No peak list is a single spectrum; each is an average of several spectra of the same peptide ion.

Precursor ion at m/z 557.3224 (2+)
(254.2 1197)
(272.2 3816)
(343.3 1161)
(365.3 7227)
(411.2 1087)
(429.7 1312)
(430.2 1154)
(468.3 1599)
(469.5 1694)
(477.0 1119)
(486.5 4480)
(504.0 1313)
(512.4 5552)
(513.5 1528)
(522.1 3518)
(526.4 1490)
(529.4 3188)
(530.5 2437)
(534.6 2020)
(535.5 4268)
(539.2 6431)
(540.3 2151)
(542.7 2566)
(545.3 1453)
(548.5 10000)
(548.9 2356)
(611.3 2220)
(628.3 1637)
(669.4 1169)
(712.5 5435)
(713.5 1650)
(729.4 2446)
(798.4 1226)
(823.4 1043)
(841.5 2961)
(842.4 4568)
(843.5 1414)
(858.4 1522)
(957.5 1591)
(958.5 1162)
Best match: AAIETVTRPR
Estimated confidence: 99%
Formula: C47H84N16O15; Calculated monoisotopic mass: 1112.6302 Da; Share of listed intensity explained: 51%; Bond coverage: 6 of 9; Protein match: Pyruvate carboxylase (pyr1, Q9UUE1); Location: 1099-1108; Species: Schizosaccharomyces pombe; Stretches of unproven order: A2-I3, T7-R8, P9-R10
Fragment matches: y_2 at 272.2, y_4 at 529.4, y_5 at 628.3, y_6 at 729.4, y_6(2+) at 365.3, y_7 at 858.4, y_7(2+) at 429.7, y_9(2+) at 522.1, b_8 at 842.4, y_2-18 at 254.2, y_3-17 at 411.2, y_5-17 at 611.3, y_7-17 at 841.5, b_5-18 at 468.3, y_8(2+) or b_5 at 486.5, p-18(2+) at 548.5, b_8 13C at 843.5

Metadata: Derived from Schizosaccharomyces pombe. Fragmented using CID. The fragment scans are low resolution (about ±0.5 m/z).